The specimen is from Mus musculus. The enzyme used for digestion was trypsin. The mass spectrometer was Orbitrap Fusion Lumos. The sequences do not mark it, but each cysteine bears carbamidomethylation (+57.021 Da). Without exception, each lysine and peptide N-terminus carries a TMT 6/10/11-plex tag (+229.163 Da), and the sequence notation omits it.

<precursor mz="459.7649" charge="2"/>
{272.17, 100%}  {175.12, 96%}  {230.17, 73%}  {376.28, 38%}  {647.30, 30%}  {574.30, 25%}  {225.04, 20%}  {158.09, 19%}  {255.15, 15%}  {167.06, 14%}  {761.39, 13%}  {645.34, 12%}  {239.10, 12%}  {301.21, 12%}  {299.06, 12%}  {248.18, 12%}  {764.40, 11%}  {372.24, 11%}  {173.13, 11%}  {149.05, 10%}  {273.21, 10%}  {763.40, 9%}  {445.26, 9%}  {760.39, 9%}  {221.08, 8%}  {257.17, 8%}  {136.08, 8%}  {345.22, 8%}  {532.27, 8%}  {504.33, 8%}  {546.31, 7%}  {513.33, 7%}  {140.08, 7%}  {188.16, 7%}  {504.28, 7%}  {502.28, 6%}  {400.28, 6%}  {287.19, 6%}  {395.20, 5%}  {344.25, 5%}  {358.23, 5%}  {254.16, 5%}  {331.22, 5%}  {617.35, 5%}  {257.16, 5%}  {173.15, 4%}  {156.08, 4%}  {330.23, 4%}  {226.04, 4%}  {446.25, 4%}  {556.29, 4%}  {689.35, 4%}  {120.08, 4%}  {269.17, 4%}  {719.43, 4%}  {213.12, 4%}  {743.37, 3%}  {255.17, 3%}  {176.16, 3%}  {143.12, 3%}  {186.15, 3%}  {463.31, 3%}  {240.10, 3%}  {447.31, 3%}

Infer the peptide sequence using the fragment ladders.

Precursor m/z = 459.7649, charge = 2+, neutral mass = 917.515 Da.

From the N-terminus, the b series, with one proton (1.007) as its origin:
b1 287.19: +286.18 = G with the terminal +229.16
b2 358.23: +71.04 = A
b3 445.26: +87.03 = S
b4 574.30: +129.04 = E
b5 645.34: +71.04 = A
The last b ion falls 255.17 short of MH+ minus water, which corresponds to a gap that may be R + V (this step gives no order)

These steps get as far as GASEA(255.17 Da), leaving the gaps open.

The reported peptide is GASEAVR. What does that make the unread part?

- VR: calculated 255.170, observed 255.17
Total: 917.513 Da calculated, 917.515 Da from the precursor.

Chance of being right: 98%
Peak labels: y1 at 175.12, y3 at 345.22, b1 at 287.19, b2 at 358.23, b3 at 445.26, b4 at 574.30, b5 at 645.34, y1-NH3 at 158.09, y2-NH3 at 257.16, b4-H2O at 556.29, a2 at 330.23, a4 at 546.31, a5 at 617.35, intact tag at 230.17